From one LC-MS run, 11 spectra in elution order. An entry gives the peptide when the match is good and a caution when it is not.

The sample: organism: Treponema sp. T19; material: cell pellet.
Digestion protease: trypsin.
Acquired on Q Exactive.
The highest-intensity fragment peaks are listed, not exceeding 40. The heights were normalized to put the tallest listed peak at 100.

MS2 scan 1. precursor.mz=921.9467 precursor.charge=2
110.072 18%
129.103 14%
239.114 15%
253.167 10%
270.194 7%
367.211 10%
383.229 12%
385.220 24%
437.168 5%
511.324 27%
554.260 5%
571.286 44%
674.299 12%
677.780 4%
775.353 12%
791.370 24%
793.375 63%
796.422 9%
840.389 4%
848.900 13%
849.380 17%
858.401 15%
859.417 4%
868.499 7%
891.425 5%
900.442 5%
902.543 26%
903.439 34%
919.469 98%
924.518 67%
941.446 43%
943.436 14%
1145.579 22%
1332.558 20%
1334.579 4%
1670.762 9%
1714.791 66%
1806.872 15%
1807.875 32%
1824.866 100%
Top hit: not identified

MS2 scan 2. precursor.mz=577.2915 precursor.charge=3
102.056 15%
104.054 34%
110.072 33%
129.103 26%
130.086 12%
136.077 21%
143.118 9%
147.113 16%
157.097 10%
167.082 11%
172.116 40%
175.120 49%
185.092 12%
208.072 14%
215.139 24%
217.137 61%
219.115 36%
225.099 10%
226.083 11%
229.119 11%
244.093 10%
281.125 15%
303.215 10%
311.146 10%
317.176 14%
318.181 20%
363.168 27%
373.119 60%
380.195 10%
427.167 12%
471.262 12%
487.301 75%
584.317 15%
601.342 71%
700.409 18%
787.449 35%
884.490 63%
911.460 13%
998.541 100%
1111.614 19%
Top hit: no peptide assigned

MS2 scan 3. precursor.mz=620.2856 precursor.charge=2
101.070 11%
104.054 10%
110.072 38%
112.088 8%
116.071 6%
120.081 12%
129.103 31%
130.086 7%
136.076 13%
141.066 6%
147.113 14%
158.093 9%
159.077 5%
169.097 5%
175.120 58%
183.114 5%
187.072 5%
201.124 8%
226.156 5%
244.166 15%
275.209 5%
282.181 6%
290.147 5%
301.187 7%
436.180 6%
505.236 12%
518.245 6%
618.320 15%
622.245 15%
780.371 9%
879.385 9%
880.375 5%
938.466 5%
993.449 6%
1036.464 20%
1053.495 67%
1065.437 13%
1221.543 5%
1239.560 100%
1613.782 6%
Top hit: ADQGIDLSQDR with a sodium ion in place of a proton (+21.982 Da) (unlocalised)
Confidence in the match: 0.90
Interpreted peaks:
101.07 → immonium Q
112.09 → immonium R-NH3
158.09 → y1-NH3
159.08 → a2
175.12 → y1
187.07 → b2
290.15 → y2
436.18 → internal-QGID(+21.98)
505.24 → y4
518.25 → y9-H2O++
618.32 → y5
622.25 → b6
1036.46 → y9-NH3
1053.50 → y9
1065.44 → b10
1239.56 → prec

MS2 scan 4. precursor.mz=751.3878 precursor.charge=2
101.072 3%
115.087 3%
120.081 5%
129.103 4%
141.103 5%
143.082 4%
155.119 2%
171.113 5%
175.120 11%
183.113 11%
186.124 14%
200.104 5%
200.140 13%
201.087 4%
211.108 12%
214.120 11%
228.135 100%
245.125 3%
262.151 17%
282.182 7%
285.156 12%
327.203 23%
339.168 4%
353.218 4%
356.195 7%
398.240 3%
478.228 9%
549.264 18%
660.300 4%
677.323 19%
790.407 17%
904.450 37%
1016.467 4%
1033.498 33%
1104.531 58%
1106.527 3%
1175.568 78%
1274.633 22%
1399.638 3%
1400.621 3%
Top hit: INVAAENLQASESR
Confidence in the match: 0.99
Chemical formula: C61H104N20O24
Interpreted peaks:
101.07 → immonium Q
115.09 → internal-AA-CO
143.08 → internal-AA
171.11 → internal-VA
175.12 → y1
186.12 → internal-NV-CO
200.10 → internal-QA
200.14 → a2
201.09 → internal-AE
211.11 → b2-NH3
214.12 → internal-NV
228.14 → b2
245.13 → y2-NH3
262.15 → y2
285.16 → internal-NVA
327.20 → b3
356.20 → internal-NLQ
398.24 → b4
478.23 → y4
549.26 → y5
660.30 → y6-NH3
677.32 → y6
790.41 → y7
904.45 → y8
1016.47 → y9-NH3
1033.50 → y9
1104.53 → y10
1175.57 → y11
1274.63 → y12

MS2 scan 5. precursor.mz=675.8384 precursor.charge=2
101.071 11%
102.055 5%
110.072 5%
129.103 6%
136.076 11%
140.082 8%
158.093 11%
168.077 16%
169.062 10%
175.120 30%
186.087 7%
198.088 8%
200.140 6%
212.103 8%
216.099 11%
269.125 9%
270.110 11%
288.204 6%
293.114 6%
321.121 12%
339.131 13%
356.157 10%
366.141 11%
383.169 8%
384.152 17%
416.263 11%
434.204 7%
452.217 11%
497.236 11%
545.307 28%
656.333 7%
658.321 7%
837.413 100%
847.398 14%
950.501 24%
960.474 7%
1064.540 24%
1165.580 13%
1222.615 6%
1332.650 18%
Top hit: QGTNIYEEQLR
Confidence in the match: 0.99
Chemical formula: C57H91N17O21
Interpreted peaks:
101.07 → a1
102.06 → immonium E
136.08 → immonium Y
158.09 → a2
168.08 → b2-H2O
169.06 → b2-NH3
175.12 → y1
186.09 → b2
198.09 → internal-TN-H2O
216.10 → internal-TN
269.13 → b3-H2O
270.11 → b3-NH3
288.20 → y2
293.11 → internal-YE
383.17 → b4-H2O
384.15 → b4-NH3
416.26 → y3
497.24 → b5-NH3
545.31 → y4
656.33 → y5-H2O
837.41 → y6
950.50 → y7
1064.54 → y8
1165.58 → y9
1222.62 → y10

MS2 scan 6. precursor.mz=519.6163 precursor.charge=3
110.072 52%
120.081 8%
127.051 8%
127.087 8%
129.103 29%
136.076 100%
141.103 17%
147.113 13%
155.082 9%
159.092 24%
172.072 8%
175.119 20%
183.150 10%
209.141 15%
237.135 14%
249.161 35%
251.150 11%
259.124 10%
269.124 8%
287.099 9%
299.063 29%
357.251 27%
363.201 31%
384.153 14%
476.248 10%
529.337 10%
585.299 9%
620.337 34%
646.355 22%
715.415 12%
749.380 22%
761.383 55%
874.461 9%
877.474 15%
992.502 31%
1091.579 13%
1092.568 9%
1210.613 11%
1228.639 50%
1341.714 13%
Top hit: NDKNIAGQWTAPIK with an M+1 precursor
Confidence in the match: 0.90
Chemical formula: C69H110N20O21
Interpreted peaks:
129.10 → y1-H2O
147.11 → y1
159.09 → immonium W
357.25 → y3
529.34 → y5
585.30 → b5
715.42 → y6

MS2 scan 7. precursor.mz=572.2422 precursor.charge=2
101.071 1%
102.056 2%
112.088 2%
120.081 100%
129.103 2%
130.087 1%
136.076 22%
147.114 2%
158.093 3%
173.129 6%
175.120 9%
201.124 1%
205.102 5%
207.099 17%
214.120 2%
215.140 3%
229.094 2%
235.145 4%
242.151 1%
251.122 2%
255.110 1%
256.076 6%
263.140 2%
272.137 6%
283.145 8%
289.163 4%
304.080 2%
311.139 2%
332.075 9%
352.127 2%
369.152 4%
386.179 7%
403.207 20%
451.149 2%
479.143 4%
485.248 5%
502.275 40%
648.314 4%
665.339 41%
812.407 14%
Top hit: C(+39.99)GMFYVNNR
Confidence in the match: 0.70
Other contenders: something else 0.30
Interpreted peaks:
112.09 → immonium R-NH3
120.08 → immonium F
136.08 → immonium Y
158.09 → y1-NH3
175.12 → y1
214.12 → internal-VN
229.09 → internal-NN
235.15 → internal-YV-CO
263.14 → internal-YV
272.14 → y2-NH3
283.15 → internal-FY-CO
289.16 → y2
304.08 → a3
311.14 → internal-FY
332.08 → b3
386.18 → y3-NH3
403.21 → y3
451.15 → a4
479.14 → b4
485.25 → y4-NH3
502.28 → y4
648.31 → y5-NH3
665.34 → y5
812.41 → y6

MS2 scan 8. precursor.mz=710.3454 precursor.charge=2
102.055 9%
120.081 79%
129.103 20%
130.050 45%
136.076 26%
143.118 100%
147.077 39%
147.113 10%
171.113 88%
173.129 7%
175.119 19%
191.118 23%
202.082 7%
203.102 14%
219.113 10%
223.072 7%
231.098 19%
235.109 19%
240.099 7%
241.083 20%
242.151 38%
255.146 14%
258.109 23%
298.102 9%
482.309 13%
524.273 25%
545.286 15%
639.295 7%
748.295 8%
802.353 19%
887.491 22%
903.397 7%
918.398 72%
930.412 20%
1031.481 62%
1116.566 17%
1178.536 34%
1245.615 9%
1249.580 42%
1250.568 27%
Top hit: AVAFTQYDIIEQ plus a sodium ion in place of a proton (+21.982 Da), site not determined
Confidence in the match: 0.90
Interpreted peaks:
120.08 → immonium F
130.05 → y1-NH3
136.08 → immonium Y
143.12 → a2
147.08 → y1
171.11 → b2
191.12 → internal-AF-CO
219.11 → internal-AF
242.15 → b3
298.10 → y2
524.27 → y4
639.30 → y5
802.35 → y6
930.41 → y7
1031.48 → y8
1178.54 → y9
1249.58 → y10

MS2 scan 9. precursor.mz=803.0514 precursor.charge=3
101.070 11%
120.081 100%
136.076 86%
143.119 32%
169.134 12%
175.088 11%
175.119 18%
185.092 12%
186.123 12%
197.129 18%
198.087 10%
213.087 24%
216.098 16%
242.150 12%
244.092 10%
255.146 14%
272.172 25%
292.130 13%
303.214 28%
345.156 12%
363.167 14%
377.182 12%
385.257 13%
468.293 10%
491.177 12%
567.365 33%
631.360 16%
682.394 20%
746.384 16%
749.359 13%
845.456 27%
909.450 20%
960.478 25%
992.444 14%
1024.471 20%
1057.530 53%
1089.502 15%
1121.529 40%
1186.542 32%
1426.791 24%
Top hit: no reliable match

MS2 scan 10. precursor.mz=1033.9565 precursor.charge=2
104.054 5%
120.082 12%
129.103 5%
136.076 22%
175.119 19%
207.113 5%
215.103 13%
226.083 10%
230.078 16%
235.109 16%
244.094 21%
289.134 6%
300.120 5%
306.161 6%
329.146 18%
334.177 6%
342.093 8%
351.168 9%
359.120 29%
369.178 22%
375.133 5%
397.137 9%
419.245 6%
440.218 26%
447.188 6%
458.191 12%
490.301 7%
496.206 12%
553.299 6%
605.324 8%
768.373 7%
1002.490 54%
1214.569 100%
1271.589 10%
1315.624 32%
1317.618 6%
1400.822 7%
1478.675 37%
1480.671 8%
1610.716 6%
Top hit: unknown

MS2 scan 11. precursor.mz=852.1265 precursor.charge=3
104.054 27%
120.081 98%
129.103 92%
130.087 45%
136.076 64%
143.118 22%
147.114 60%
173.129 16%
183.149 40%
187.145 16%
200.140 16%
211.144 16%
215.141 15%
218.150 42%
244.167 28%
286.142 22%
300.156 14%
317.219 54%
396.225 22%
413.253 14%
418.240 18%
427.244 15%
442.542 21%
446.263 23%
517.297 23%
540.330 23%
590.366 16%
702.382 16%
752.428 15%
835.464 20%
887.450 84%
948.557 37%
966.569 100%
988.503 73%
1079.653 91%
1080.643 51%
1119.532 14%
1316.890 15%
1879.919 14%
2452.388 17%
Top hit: KAVNPVE(+14.02)TLLVADAMTGQNAAEVAK
Confidence in the match: 0.85
Other contenders: something else 0.15
Chemical formula: C110H188N30O37S
Interpreted peaks:
104.05 → immonium M
129.10 → y1-H2O
130.09 → y1-NH3
147.11 → y1
187.15 → internal-TL-CO
200.14 → b2
215.14 → internal-TL
218.15 → y2
286.14 → internal-VAD
300.16 → internal-AEV
317.22 → y3
396.23 → b4-NH3
413.25 → b4
418.24 → b8-H2O++
427.24 → b8++
446.26 → y4
517.30 → y5
540.33 → b10++
702.38 → y7
752.43 → b7
835.46 → b8-H2O
887.45 → y9
948.56 → b9-H2O
966.57 → b9
988.50 → y10
1079.65 → b10
1119.53 → y11